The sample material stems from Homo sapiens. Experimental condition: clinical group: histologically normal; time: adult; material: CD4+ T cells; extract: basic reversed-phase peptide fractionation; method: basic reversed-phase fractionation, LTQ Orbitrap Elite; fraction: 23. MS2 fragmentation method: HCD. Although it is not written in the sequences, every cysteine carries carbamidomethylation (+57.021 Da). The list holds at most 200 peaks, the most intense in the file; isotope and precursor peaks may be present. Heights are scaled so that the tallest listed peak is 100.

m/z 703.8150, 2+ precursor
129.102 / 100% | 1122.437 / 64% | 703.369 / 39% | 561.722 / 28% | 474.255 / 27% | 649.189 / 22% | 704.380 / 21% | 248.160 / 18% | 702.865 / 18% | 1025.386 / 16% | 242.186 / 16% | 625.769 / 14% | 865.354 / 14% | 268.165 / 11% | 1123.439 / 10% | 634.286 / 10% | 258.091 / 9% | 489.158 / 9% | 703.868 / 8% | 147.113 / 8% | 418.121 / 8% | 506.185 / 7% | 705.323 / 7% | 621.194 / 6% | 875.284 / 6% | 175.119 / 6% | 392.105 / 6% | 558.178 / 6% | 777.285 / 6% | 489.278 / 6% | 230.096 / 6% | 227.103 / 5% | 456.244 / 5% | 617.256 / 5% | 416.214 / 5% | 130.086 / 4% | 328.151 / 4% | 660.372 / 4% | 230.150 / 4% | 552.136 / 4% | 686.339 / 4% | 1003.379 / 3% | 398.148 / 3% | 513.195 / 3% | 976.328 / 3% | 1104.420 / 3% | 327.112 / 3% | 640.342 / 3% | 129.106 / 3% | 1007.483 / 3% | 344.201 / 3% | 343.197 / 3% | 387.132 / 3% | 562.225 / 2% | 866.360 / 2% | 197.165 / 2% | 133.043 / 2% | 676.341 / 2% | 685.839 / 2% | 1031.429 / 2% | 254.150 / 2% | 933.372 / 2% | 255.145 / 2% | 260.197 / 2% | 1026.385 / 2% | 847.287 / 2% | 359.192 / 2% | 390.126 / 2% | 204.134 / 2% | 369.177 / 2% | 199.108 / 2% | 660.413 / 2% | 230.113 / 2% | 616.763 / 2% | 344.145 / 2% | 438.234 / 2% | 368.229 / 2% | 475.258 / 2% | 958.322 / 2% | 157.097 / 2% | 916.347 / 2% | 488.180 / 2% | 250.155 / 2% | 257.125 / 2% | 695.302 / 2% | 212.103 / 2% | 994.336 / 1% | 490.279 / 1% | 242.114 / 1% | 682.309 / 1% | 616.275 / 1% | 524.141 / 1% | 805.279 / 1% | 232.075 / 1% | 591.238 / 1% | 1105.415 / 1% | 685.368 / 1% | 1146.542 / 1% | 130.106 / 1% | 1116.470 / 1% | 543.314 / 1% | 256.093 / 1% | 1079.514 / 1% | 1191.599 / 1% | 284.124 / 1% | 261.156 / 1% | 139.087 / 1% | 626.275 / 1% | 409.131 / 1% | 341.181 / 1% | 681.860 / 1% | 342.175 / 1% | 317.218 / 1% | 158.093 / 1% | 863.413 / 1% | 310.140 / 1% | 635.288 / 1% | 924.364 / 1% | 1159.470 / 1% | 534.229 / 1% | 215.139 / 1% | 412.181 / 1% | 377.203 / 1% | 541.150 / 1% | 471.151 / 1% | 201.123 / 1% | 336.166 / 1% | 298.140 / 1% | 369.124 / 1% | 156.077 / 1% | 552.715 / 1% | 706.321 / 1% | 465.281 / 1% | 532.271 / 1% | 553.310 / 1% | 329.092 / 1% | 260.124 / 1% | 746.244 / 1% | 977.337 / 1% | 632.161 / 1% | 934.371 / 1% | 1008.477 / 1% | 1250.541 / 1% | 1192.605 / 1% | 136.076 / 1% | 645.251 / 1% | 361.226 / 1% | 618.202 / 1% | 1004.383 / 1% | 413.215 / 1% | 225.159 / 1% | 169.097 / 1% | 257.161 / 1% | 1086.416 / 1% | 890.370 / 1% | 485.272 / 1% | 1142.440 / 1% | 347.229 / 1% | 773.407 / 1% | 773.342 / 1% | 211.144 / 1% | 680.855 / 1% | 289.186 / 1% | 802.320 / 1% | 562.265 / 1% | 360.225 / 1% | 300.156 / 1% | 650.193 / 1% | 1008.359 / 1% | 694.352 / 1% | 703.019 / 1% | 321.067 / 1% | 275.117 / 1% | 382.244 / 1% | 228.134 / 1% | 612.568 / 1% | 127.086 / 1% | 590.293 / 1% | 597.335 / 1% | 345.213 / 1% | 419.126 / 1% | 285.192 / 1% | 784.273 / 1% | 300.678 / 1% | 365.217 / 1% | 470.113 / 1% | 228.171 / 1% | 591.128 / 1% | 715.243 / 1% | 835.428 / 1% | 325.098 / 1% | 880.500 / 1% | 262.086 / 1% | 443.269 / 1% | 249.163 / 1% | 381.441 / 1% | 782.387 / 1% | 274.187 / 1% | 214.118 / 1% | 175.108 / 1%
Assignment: (+43.01)-LKPCCACPETK
Confidence in the match: high
Next best: n/a
PTMs: carbamylation on the N-terminus; Theoretical neutral mass: 1405.6152 Da; Backbone bonds with an ion: 9 of 10; Species: Homo sapiens; Order not fixed by the main ion series: C5-A6
Marked peaks: 129.102 a1, 1122.437 y9, 561.722 y9++, 474.255 y4, 649.189 internal PCCAC, 248.160 y2, 1025.386 y8, 625.769 y10++, 865.354 y7, 268.165 b2-NH3, 1123.439 y9 M+1, 634.286 y5, 258.091 internal PC, 489.158 internal PCCA, 147.113 y1, 418.121 internal PCC, 392.105 internal CCA, 230.096 internal PC-CO, 227.103 internal PE, 456.244 y4-H2O, 617.256 y5-NH3, 130.086 y1-NH3, 328.151 internal PET, 230.150 y2-H2O, 552.136 internal CCAC, 513.195 y8++, 1104.420 y9-H2O, 387.132 internal CPE, 562.225 y9++ M+1, 866.360 y7 M+1, 133.043 imm. C(cam), 933.372 b7, 1026.385 y8 M+1, 359.192 y3-H2O, 199.108 internal PE-CO, 616.763 y10-H2O++, 475.258 y4 M+1, 157.097 b1, 916.347 b7-NH3, 488.180 internal CPET, 695.302 precursor-NH3++, 616.275 y5-H2O, 232.075 internal CA, 1105.415 y9-H2O M+1, 130.106 a1 M+1, 626.275 y10++ M+1, 310.140 internal PET-H2O, 635.288 y5 M+1, 1159.470 b9, 377.203 y3, 369.124 internal CPE-H2O, 552.715 y9-H2O++, 746.244 internal PCCACP, 934.371 b7 M+1, 1250.541 y10, 1142.440 b9-NH3, 773.342 b6, 650.193 internal PCCAC M+1, 1008.359 y8-NH3, 321.067 internal CC, 382.244 b3, 419.126 internal PCC M+1, 285.192 b2, 365.217 b3-NH3, 249.163 y2 M+1